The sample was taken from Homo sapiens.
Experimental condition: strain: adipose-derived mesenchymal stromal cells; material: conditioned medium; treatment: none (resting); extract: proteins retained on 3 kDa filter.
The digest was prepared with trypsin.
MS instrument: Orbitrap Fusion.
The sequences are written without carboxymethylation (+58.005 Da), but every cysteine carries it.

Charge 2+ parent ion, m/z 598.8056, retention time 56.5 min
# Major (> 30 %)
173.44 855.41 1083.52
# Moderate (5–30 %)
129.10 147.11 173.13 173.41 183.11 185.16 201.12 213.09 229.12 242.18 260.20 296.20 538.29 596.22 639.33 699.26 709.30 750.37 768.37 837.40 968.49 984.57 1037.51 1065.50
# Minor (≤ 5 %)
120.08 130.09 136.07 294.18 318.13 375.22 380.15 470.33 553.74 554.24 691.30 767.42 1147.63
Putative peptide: LS(fo)ISETYDLK [85%]; or something unlisted [15%]
PTMs: formylation on S2
Chemical formula: C53H85N11O20
Theoretical neutral mass: 1195.5972 Da
Mass error: -0.5 ppm
Explained intensity: 67%
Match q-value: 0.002
Protein match: Alpha-1-antiproteinase (SERPINA1, P34955)
Residues: 313-322
Species: Bos taurus
Neutral mass: 1195.597 Da
Order not fixed by the main ion series: none
Identified fragments: 147.11: y1 | 260.20: y2 | 375.22: y3 | 538.29: y4 | 639.33: y5 | 768.37: y6 | 855.41: y7 | 968.49: y8 | 1083.52: y9 | 229.12: b2 | 129.10: y1-H2O | 130.09: y1-NH3 | 242.18: y2-H2O | 750.37: y6-H2O | 837.40: y7-H2O | 1065.50: y9-H2O | 201.12: a2 | 318.13: int SET | 380.15: int TYD | 136.07: immonium Y